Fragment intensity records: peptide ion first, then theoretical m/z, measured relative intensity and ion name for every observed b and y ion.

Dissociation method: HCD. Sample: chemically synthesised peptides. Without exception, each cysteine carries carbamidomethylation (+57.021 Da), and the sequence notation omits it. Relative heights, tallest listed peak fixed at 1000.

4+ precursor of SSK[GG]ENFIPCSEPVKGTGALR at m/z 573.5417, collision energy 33
* 175.071|10 (b2)
* 175.119|30 (y1)
* 351.716|20 (y7++)
* 404.185|20 (b6++)
* 416.262|10 (y4)
* 417.209|10 (b3)
* 449.777|50 (y9++)
* 457.906|130 (y13+++)
* 517.309|20 (y5)
* 546.252|20 (b4)
* 557.814|50 (y11++)
* 574.331|180 (y6)
* 637.830|160 (y12++)
* 660.295|40 (b5)
* 686.356|1000 (y13++)
* 702.426|60 (y7)
* 742.898|20 (y14++)
* 801.494|20 (y8)
* 807.363|230 (b6)
* 898.547|250 (y9)
* 920.447|20 (b7)
* 1027.589|30 (y10)
* 1114.621|80 (y11)
* 1274.652|20 (y12)

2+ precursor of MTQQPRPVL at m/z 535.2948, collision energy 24
* 132.102|30 (y1)
* 233.095|180 (b2)
* 291.192|20 (y5++)
* 328.223|80 (y3)
* 361.154|90 (b3)
* 419.251|230 (y7++)
* 420.213|20 (b7++)
* 469.747|170 (b8++)
* 484.324|40 (y4)
* 489.213|280 (b4)
* 581.377|1000 (y5)
* 709.436|390 (y6)
* 742.366|110 (b6)
* 837.494|370 (y7)
* 938.542|150 (y8)

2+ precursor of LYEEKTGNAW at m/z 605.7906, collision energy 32
* 205.097|480 (y1)
* 276.134|210 (y2)
* 277.155|430 (b2)
* 406.197|90 (b3)
* 447.199|20 (y4)
* 535.240|40 (b4)
* 548.246|110 (y5)
* 549.249|20 (y9++)
* 663.335|20 (b5)
* 676.341|300 (y6)
* 764.383|50 (b6)
* 805.384|400 (y7)
* 821.404|30 (b7)
* 934.427|1000 (y8)
* 935.447|340 (b8)
* 1006.484|120 (b9)
* 1097.490|290 (y9)

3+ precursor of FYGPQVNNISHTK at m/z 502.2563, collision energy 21
* 248.160|10 (y2)
* 311.139|120 (b2)
* 368.160|20 (b3)
* 407.214|20 (y7++)
* 472.251|70 (y4)
* 569.304|90 (y10++)
* 585.336|20 (y5)
* 593.272|30 (b5)
* 597.815|1000 (y11++)
* 679.347|190 (y12++)
* 692.340|10 (b6)
* 699.378|30 (y6)
* 813.421|30 (y7)
* 920.426|10 (b8)

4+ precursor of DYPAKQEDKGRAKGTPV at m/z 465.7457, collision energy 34
* 118.086|10 (y1)
* 215.139|500 (y2)
* 279.098|100 (b2)
* 457.283|140 (y9++)
* 471.932|60 (y13+++)
* 495.611|90 (y14+++)
* 514.796|30 (y10++)
* 527.962|1000 (y15+++)
* 579.317|30 (y11++)
* 643.347|60 (y12++)
* 707.394|90 (y13++)
* 742.913|80 (y14++)

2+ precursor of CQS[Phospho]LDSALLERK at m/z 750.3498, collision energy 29
* 147.113|120 (y1)
* 289.096|450 (b2)
* 303.214|320 (y2)
* 432.257|350 (y3)
* 456.095|150 (b3)
* 545.341|490 (y4)
* 606.305|70 (y10++)
* 658.425|400 (y5)
* 684.206|190 (b5)
* 729.462|270 (y6)
* 816.494|1000 (y7)
* 931.521|970 (y8)
* 1044.605|580 (y9)
* 1211.603|260 (y10)

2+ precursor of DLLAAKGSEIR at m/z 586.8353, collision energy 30
* 175.119|230 (y1)
* 229.118|830 (b2)
* 288.203|200 (y2)
* 342.202|930 (b3)
* 345.201|90 (y6++)
* 380.719|160 (y7++)
* 413.239|530 (b4)
* 416.238|540 (y8++)
* 417.246|30 (y3)
* 472.780|830 (y9++)
* 484.277|140 (b5)
* 504.278|110 (y4)
* 529.322|290 (y10++)
* 561.299|1000 (y5)
* 669.393|20 (b7)
* 689.394|700 (y6)
* 760.431|830 (y7)
* 831.468|900 (y8)
* 885.468|40 (b9)
* 944.552|230 (y9)
* 998.552|30 (b10)

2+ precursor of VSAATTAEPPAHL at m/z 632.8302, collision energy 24
* 187.108|90 (b2)
* 258.145|150 (b3)
* 269.161|40 (y2)
* 329.182|190 (b4)
* 430.230|80 (b5)
* 437.251|40 (y4)
* 468.743|40 (y9++)
* 504.261|20 (y10++)
* 531.277|90 (b6)
* 534.303|1000 (y5)
* 539.780|40 (y11++)
* 567.283|50 (b12++)
* 583.296|40 (y12++)
* 602.314|80 (b7)
* 663.346|210 (y6)
* 731.357|130 (b8)
* 734.383|330 (y7)
* 835.431|420 (y8)
* 936.479|400 (y9)
* 1007.516|140 (y10)
* 1078.553|80 (y11)
* 1165.585|30 (y12)

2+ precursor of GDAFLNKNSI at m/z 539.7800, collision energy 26
* 132.102|290 (y1)
* 173.056|170 (b2)
* 219.134|280 (y2)
* 244.093|630 (b3)
* 333.177|30 (y3)
* 344.703|30 (y6++)
* 391.161|270 (b4)
* 418.237|130 (y7++)
* 430.717|20 (b8++)
* 453.756|70 (y8++)
* 461.272|170 (y4)
* 474.233|190 (b9++)
* 504.245|150 (b5)
* 575.315|730 (y5)
* 618.288|30 (b6)
* 688.399|1000 (y6)
* 746.383|50 (b7)
* 835.467|360 (y7)
* 860.426|240 (b8)
* 906.504|100 (y8)
* 947.458|390 (b9)

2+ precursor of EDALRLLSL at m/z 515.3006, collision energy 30
* 132.102|430 (y1)
* 219.134|1000 (y2)
* 245.077|140 (b2)
* 316.114|50 (b3)
* 332.218|20 (y3)
* 349.695|20 (b6++)
* 449.753|20 (b8++)
* 585.299|80 (b5)
* 601.403|210 (y5)
* 698.383|140 (b6)
* 714.487|190 (y6)
* 785.524|330 (y7)
* 811.467|450 (b7)
* 898.499|170 (b8)
* 900.551|90 (y8)

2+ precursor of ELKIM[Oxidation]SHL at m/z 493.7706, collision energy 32
* 132.102|660 (y1)
* 243.134|180 (b2)
* 269.161|510 (y2)
* 356.193|430 (y3)
* 372.707|830 (y6++)
* 428.223|400 (b7++)
* 429.249|440 (y7++)
* 503.228|650 (y4)
* 616.312|1000 (y5)
* 718.380|130 (b6)
* 744.407|900 (y6)